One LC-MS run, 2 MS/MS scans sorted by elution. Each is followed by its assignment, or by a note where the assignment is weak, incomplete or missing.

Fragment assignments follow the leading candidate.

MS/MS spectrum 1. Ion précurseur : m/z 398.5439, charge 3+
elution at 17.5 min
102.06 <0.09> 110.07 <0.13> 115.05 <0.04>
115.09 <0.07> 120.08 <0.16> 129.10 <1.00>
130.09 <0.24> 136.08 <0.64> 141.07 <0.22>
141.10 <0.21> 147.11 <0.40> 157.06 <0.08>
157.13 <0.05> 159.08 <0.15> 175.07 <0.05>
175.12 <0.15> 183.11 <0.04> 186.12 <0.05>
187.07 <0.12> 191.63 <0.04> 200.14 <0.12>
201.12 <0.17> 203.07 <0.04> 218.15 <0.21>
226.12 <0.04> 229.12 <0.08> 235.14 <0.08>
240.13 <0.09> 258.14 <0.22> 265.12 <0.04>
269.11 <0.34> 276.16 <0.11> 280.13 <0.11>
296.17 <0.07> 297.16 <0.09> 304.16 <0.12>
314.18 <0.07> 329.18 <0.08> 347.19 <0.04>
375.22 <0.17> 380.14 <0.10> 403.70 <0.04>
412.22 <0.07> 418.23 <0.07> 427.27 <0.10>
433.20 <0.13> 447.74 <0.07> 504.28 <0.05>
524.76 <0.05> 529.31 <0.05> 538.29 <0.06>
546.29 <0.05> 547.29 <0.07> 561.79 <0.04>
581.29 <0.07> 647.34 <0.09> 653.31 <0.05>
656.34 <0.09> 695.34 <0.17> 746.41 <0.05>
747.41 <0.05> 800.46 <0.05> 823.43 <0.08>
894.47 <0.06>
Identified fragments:
147.11	y1
276.16	y2
375.22	y3
538.29	y4
653.31	y5
314.18	b2
427.27	b3
656.34	b5
129.10	y1-H2O
130.09	y1-NH3
258.14	y2-H2O
296.17	b2-H2O
297.16	b2-NH3
102.06	imm E
136.08	imm Y
Shortlist:
1. K(cam)QINDYVEK (confidence 70%)
2. (cam)-KQINDYVEK (confidence 20%)
The fragments leave the site open.

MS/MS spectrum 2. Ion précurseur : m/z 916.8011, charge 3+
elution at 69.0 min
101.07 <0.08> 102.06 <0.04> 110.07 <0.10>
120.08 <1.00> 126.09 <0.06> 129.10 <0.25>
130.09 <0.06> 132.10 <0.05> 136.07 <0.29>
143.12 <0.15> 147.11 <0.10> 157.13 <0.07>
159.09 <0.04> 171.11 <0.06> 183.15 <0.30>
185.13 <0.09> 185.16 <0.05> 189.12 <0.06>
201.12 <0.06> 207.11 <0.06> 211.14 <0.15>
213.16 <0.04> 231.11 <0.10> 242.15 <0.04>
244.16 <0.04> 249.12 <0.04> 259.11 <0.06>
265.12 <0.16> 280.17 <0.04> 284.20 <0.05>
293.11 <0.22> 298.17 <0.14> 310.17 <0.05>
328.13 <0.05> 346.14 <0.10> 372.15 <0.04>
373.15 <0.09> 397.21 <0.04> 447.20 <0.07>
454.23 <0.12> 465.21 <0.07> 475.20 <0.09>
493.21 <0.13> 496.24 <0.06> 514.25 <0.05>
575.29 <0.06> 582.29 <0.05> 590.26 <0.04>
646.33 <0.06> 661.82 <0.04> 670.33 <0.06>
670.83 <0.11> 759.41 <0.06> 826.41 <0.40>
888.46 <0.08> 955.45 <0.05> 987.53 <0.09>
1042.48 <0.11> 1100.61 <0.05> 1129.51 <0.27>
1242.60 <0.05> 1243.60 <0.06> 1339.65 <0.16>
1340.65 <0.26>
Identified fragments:
147.11	y1
310.17	y2
575.29	y4
646.33	y5
759.41	y6
888.46	y7
987.53	y8
1100.61	y9
293.11	b2
129.10	y1-H2O
130.09	y1-NH3
265.12	a2
101.07	imm Q
102.06	imm E
110.07	imm H
126.09	imm K(ac)-NH3
136.07	imm Y
143.12	imm K(ac)
Shortlist:
1. YEVDQQIQVLM(ox)DK(ac)LVELAHQYK (confidence 35%)

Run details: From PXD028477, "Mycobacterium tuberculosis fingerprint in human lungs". The study covers Homo sapiens and Mycobacterium tuberculosis H37Rv. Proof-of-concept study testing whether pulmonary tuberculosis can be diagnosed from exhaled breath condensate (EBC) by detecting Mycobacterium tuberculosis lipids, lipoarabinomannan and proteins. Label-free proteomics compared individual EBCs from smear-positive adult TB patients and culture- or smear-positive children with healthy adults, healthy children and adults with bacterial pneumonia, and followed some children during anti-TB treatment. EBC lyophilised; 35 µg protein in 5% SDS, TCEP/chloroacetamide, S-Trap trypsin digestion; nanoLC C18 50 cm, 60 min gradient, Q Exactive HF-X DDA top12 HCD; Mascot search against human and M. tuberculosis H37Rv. Conditions of this sample: material: exhaled breath condensate; extract: total protein, trypsin digest. Proteolysis was carried out with trypsin. The mass spectrometer used for acquisition was Q Exactive HF-X.